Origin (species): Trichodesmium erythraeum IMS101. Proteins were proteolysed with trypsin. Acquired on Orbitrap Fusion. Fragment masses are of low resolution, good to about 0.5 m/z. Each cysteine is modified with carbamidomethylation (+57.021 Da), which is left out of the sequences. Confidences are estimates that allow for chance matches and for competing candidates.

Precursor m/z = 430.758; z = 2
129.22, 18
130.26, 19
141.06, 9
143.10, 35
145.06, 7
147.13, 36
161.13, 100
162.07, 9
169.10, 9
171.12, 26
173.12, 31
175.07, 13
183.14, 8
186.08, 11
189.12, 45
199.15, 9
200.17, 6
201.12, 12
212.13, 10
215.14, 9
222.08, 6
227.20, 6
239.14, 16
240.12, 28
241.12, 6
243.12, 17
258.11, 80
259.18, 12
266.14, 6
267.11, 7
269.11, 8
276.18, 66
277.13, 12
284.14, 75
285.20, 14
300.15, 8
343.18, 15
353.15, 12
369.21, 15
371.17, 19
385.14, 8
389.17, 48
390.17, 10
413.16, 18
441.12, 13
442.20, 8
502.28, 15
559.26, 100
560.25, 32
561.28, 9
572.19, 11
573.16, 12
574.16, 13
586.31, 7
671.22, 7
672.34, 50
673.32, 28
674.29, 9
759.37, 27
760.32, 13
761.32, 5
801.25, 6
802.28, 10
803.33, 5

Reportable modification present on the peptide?
Negative.

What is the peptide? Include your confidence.
TSLGLIEK (near certain)

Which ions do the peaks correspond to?
147.13 (y1+) | 161.13 (a2+) | 171.12 (b2-H2O+) | 189.12 (b2+) | 258.11 (y2-H2O+) | 276.18 (y2+) | 284.14 (b3-H2O+) | 371.17 (y3-H2O+ or y7-H2O++) | 389.17 (y3+) | 390.17 (y3+ iso1) | 502.28 (y4+) | 559.26 (y5+) | 560.25 (y5+ iso1) | 672.34 (y6+) | 673.32 (y6+ iso1) | 759.37 (y7+) | 760.32 (y7+ iso1)